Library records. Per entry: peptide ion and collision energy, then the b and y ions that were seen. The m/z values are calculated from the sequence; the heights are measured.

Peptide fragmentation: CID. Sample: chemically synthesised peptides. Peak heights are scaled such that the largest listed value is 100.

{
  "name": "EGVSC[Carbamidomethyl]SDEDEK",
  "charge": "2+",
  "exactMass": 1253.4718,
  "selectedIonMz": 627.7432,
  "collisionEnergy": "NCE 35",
  "data": [[187.071,6.5,"b2"],[276.155,25.8,"y2"],[286.140,9.7,"b3"],[373.172,9.7,"b4"],[391.182,25.8,"y3"],[485.177,58.1,"y8^2"],[520.225,16.1,"y4"],[533.202,12.9,"b5"],[534.711,41.9,"y9^2"],[563.222,16.1,"y10^2"],[620.234,9.7,"b6"],[635.252,12.9,"y5"],[722.284,100.0,"y6"],[735.261,3.2,"b7"],[864.304,12.9,"b8"],[882.315,64.5,"y7"],[969.347,64.5,"y8"],[979.331,12.9,"b9"],[1108.374,16.1,"b10"]]
}

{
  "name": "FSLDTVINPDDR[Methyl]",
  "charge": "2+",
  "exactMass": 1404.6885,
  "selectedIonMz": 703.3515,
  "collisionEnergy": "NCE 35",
  "data": [[235.108,2.0,"b2"],[304.162,7.0,"y2"],[348.192,2.0,"b3"],[372.188,5.0,"y6^2"],[463.219,12.0,"b4"],[472.246,2.0,"y8^2"],[516.241,44.0,"y4"],[529.759,1.0,"y9^2"],[564.266,7.0,"b5"],[586.301,10.0,"y10^2"],[629.817,4.0,"y11^2"],[630.284,83.0,"y5"],[663.335,35.0,"b6"],[743.368,100.0,"y6"],[776.419,23.0,"b7"],[842.437,20.0,"y7"],[890.462,18.0,"b8"],[943.484,16.0,"y8"],[1058.511,11.0,"y9"],[1102.542,5.0,"b10"],[1171.595,2.0,"y10"],[1217.568,3.0,"b11"]]
}

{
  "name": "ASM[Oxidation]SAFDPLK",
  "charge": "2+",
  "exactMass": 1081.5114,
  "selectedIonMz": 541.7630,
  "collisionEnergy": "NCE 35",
  "data": [[260.197,1.2,"y2"],[306.112,8.8,"b3"],[357.250,58.7,"y3"],[393.144,10.0,"b4"],[462.728,100.0,"y8^2"],[464.181,32.5,"b5"],[472.277,31.2,"y4"],[506.244,26.2,"y9^2"],[611.249,11.2,"b6"],[619.345,85.0,"y5"],[690.382,30.0,"y6"],[726.276,27.5,"b7"],[777.414,75.0,"y7"],[924.450,11.2,"y8"],[936.413,11.2,"b9"]]
}

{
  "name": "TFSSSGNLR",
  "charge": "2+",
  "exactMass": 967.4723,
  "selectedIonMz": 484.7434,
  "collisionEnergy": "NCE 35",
  "data": [[249.123,35.0,"b2"],[288.203,1.0,"y2"],[336.155,6.0,"b3"],[360.685,3.0,"y7^2"],[423.187,2.0,"b4"],[434.220,2.0,"y8^2"],[459.267,8.0,"y4"],[510.219,2.0,"b5"],[546.299,8.0,"y5"],[633.331,12.0,"y6"],[720.363,100.0,"y7"]]
}

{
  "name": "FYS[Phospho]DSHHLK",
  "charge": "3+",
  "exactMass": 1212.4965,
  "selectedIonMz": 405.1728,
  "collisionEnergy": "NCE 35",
  "data": [[130.602,2.0,"y2^2"],[147.113,4.0,"y1"],[199.132,1.0,"y3^2"],[260.197,3.0,"y2"],[267.661,4.0,"y4^2"],[311.139,100.0,"b2"],[368.690,7.0,"y6^2"],[397.256,21.0,"y3"],[452.190,46.0,"y7^2"],[478.137,5.0,"b3"],[534.203,19.0,"b8^2"],[534.315,13.0,"y4"],[593.164,13.0,"b4"]]
}

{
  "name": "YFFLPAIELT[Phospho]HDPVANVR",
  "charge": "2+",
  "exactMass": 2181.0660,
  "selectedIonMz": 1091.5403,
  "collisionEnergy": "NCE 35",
  "data": [[311.139,4.0,"b2"],[388.230,2.0,"y3"],[458.207,14.0,"b3"],[459.267,9.0,"y4"],[558.336,2.0,"y5"],[571.292,4.0,"b4"],[655.389,100.0,"y6"],[668.344,3.0,"b5"],[722.353,3.0,"y12^2"],[739.381,8.0,"b6"],[757.872,63.0,"y13^2"],[764.350,3.0,"b12^2"],[770.416,18.0,"y7"],[806.398,48.0,"y14^2"],[812.876,2.0,"b13^2"],[852.465,9.0,"b7"],[862.940,13.0,"y15^2"],[897.929,3.0,"b15^2"],[907.474,27.0,"y8"],[936.474,16.0,"y16^2"],[954.950,4.0,"b16^2"],[981.508,8.0,"b8"],[1004.484,7.0,"b17^2"],[1010.009,4.0,"y17^2"],[1201.573,5.0,"y10"],[1330.615,3.0,"y11"],[1412.665,4.0,"b11"],[1443.699,12.0,"y12"],[1514.736,16.0,"y13"],[1527.692,37.0,"b12"],[1611.789,27.0,"y14"],[1723.813,2.0,"b14"],[1724.873,3.0,"y15"],[1794.850,4.0,"b15"],[1908.893,1.0,"b16"]]
}

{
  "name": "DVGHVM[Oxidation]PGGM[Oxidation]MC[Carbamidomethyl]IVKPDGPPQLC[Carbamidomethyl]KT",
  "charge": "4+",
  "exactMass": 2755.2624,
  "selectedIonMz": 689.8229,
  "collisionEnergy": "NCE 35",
  "data": [[405.184,8.8,"b8^2"],[408.191,2.9,"y3"],[409.183,2.9,"b4"],[414.217,5.9,"y11^3"],[422.223,5.9,"y7^2"],[433.695,8.8,"b9^2"],[450.734,5.9,"y8^2"],[507.213,70.6,"b10^2"],[521.275,5.9,"y4"],[538.278,14.7,"y14^3"],[556.774,11.8,"y10^2"],[572.733,29.4,"b11^2"],[581.268,5.9,"b16^3"],[581.958,11.8,"y15^3"],[620.821,20.6,"y11^2"],[630.970,20.6,"y16^3"],[638.617,5.9,"b18^3"],[649.334,5.9,"y5"],[649.977,8.8,"y17^3"],[652.748,38.2,"b12^2"],[655.287,50.0,"b6"],[668.984,11.8,"y18^3"],[670.356,35.3,"y12^2"],[670.968,44.1,"b19^3"],[703.319,2.9,"b20^3"],[709.290,17.7,"b13^2"],[726.898,79.4,"y13^2"],[746.387,29.4,"y6"],[750.347,11.8,"y20^3"],[752.340,2.9,"b7"],[758.824,23.5,"b14^2"],[783.370,11.8,"y21^3"],[783.700,14.7,"b22^3"],[806.913,100.0,"y14^2"],[809.361,14.7,"b8"],[822.872,5.9,"b15^2"],[843.439,5.9,"y7"],[848.063,38.2,"y23^3"],[866.383,14.7,"b9"],[871.398,8.8,"b16^2"],[872.433,79.4,"y15^2"],[900.461,11.8,"y8"],[928.912,2.9,"b17^2"],[945.951,5.9,"y16^2"],[957.422,29.4,"b18^2"],[974.462,23.5,"y17^2"],[1013.418,11.8,"b10"],[1015.488,2.9,"y9"],[1051.499,17.7,"y19^2"],[1112.541,5.9,"y10"],[1144.458,2.9,"b11"],[1175.047,2.9,"b22^2"]]
}

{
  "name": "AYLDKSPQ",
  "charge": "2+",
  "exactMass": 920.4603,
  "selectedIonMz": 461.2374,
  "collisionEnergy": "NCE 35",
  "data": [[147.076,2.0,"y1"],[235.108,50.0,"b2"],[244.129,11.0,"y2"],[331.161,5.0,"y3"],[344.187,8.0,"y6^2"],[348.192,19.0,"b3"],[388.203,6.0,"b7^2"],[425.719,8.0,"y7^2"],[574.283,46.0,"y5"],[591.314,3.0,"b5"],[678.346,9.0,"b6"],[687.367,100.0,"y6"],[775.398,3.0,"b7"]]
}

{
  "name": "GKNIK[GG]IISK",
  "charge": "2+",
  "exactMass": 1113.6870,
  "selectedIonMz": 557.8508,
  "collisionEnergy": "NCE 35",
  "data": [[186.124,22.0,"b2"],[234.145,38.0,"y2"],[300.167,9.0,"b3"],[347.229,26.0,"y3"],[351.729,1.0,"y5^2"],[384.740,10.0,"b6^2"],[408.271,3.0,"y6^2"],[413.251,18.0,"b4"],[441.282,5.0,"b7^2"],[460.313,31.0,"y4"],[465.293,6.0,"y7^2"],[484.798,5.0,"b8^2"],[529.340,40.0,"y8^2"],[655.389,28.0,"b5"],[702.451,74.0,"y5"],[768.473,32.0,"b6"],[815.535,42.0,"y6"],[881.557,75.0,"b7"],[929.578,100.0,"y7"],[968.589,26.0,"b8"]]
}

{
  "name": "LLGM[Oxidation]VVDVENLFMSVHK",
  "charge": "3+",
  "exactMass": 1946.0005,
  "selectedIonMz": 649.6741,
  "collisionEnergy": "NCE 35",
  "data": [[227.175,4.0,"b2"],[284.172,2.0,"y2"],[374.694,1.0,"y6^2"],[431.232,2.0,"b4"],[470.272,3.0,"y4"],[488.258,2.0,"y8^2"],[530.301,2.0,"b5"],[552.779,3.0,"y9^2"],[601.313,6.0,"y5"],[602.313,6.0,"y10^2"],[629.369,3.0,"b6"],[659.827,2.0,"y11^2"],[709.361,13.0,"y12^2"],[744.396,2.0,"b7"],[748.381,5.0,"y6"],[758.895,13.0,"y13^2"],[843.464,7.0,"b8"],[861.465,100.0,"y7"],[900.955,2.0,"b16^2"],[917.466,7.0,"y16^2"],[975.508,2.0,"y8"],[1086.550,2.0,"b10"],[1199.634,1.0,"b11"]]
}

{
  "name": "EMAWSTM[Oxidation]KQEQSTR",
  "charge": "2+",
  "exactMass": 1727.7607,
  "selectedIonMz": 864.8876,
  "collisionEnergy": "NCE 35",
  "data": [[491.257,20.0,"y4"],[606.288,13.3,"y10^2"],[620.300,20.0,"y5"],[699.328,26.7,"y11^2"],[734.846,20.0,"y12^2"],[748.358,33.3,"y6"],[800.366,100.0,"y13^2"],[876.453,20.0,"y7"],[1023.489,13.3,"y8"],[1124.536,13.3,"y9"],[1211.568,33.3,"y10"]]
}